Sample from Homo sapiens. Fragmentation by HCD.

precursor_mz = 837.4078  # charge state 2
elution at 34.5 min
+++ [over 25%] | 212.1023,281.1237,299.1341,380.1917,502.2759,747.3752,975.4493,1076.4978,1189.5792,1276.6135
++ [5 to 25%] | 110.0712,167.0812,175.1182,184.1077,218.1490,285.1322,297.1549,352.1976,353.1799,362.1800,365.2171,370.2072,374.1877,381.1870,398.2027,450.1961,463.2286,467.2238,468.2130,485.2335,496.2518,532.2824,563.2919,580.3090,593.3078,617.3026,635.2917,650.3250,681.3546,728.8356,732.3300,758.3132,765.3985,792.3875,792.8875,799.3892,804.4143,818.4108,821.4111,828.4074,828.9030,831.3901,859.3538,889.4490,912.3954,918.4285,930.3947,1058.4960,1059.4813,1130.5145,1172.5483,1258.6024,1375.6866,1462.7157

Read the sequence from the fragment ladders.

The precursor sits at m/z 837.4078 with charge 2+, so the neutral mass is 1672.801 Da.

Here is the y series, read from the C-terminus and starting from water plus a proton (19.018):
y2 218.1490: +199.1312 = a mass that would fit A + K
y3 365.2171: +147.0681 = F
y4 502.2759: +137.0588 = H
y5 617.3026: +115.0267 = D
y6 732.3300: +115.0274 = D
y7 831.3901: +99.0601 = V
y8 918.4285: +87.0384 = S
y9 975.4493: +57.0208 = G
y10 1076.4978: +101.0485 = T
y11 1189.5792: +113.0814 = L/I
y12 1276.6135: +87.0343 = S
y13 1375.6866: +99.0731 = V
y14 1462.7157: +87.0291 = S
Delta (MH+ - last y): 211.09 = a mass that would fit N + P

b series, N-terminal end first, starting from the mass of a proton (1.007):
b2 212.1023: +211.0950 = a mass that would fit N + P
b3 299.1341: +87.0318 = S
b4 398.2027: +99.0686 = V
b5 485.2335: +87.0308 = S
b 1172.5483: +687.3148 = an unresolved gap

Putting the steps together: <gap 211.0950>SVSLTGSVDDHF<gap 199.1312>. This is not a full sequence. Each L may be isoleucine.

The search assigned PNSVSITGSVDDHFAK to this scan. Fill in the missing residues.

211.0950 = PN (calculated 211.096)
199.1312 = AK (calculated 199.132)
Calculated mass 1672.806 Da; observed 1672.801 Da.

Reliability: 0.99
Peak annotations:
| m/z | ion |
|---|---|
| 110.0712 | H immonium |
| 184.1077 | a2+ |
| 212.1023 | b2+ |
| 218.1490 | y2+ |
| 281.1237 | b3-H2O+ |
| 285.1322 | int(HF) |
| 299.1341 | b3+ |
| 365.2171 | y3+ |
| 370.2072 | a4+ |
| 380.1917 | b4-H2O+ |
| 398.2027 | b4+ |
| 467.2238 | b5-H2O+ |
| 485.2335 | b5+ |
| 502.2759 | y4+ |
| 580.3090 | b6-H2O+ |
| 617.3026 | y5+ |
| 681.3546 | b7-H2O+ |
| 728.8356 | b14++ |
| 732.3300 | y6+ |
| 828.4074 | parent-H2O++ |
| 828.9030 | parent-H2O++ isotope |
| 831.3901 | y7+ |
| 918.4285 | y8+ |
| 975.4493 | y9+ |
| 1058.4960 | y10-H2O+ |
| 1076.4978 | y10+ |
| 1172.5483 | b12+ |
| 1189.5792 | y11+ |
| 1258.6024 | y12-H2O+ |
| 1276.6135 | y12+ |
| 1375.6866 | y13+ |
| 1462.7157 | y14+ |